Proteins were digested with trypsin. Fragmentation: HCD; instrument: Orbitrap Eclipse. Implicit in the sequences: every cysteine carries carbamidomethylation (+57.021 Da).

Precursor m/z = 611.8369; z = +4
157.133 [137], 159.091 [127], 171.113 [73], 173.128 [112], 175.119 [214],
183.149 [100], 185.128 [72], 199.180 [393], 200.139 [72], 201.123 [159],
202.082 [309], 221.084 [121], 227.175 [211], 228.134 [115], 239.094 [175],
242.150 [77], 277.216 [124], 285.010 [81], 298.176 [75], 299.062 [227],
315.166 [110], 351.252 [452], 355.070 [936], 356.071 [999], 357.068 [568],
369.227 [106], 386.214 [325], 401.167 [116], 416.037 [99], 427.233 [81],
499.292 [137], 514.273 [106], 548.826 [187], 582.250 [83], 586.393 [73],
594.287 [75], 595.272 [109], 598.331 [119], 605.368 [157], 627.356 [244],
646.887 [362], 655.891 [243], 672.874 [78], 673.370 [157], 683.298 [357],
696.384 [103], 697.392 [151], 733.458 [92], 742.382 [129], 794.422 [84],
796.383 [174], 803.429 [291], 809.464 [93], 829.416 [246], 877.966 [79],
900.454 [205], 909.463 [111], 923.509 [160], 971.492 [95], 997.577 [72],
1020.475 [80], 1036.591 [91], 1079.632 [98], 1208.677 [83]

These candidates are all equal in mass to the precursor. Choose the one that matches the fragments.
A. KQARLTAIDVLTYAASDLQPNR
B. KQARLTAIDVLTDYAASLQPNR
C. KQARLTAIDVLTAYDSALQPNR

Option A. The matched b and y ions number 13 for A, 9 for B and 10 for C.

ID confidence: 0.99
Marked peaks: 646.887 is b12-H2O(2+); 386.214 is y3; 829.416 is y7; 627.356 is y5; 655.891 is b12(2+); 175.119 is y1; 900.454 is y8; 548.826 is b10(2+); 605.368 is b11(2+); 499.292 is b9(2+); 742.382 is y6; 514.273 is y4; 971.492 is y9; 997.577 is b9